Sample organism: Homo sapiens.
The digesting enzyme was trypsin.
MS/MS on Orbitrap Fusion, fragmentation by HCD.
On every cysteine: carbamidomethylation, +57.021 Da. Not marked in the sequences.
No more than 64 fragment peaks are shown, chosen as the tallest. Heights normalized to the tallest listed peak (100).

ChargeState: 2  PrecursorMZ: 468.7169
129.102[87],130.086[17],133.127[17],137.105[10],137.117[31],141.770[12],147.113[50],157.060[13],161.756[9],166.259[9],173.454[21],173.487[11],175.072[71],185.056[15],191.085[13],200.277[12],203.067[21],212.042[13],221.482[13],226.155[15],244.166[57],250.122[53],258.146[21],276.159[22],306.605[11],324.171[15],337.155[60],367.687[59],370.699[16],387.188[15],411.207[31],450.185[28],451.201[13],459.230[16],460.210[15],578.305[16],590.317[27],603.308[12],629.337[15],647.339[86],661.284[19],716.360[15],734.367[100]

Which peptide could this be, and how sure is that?
DSSGGKEEK
Probability correct: 0.99

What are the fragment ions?
129.10 = y1-H2O, 130.09 = y1-NH3, 147.11 = y1, 175.07 = a2, 185.06 = b2-H2O, 203.07 = b2, 258.15 = y2-H2O, 276.16 = y2, 324.17 = y6^2, 367.69 = y7^2, 387.19 = y3-H2O, 411.21 = y8^2, 460.21 = precursor-NH3^2, 590.32 = y5, 629.34 = y6-H2O, 647.34 = y6, 661.28 = b7, 716.36 = y7-H2O, 734.37 = y7

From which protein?
THO complex subunit 2 (THOC2, Q8NI27), residues 1575 to 1583.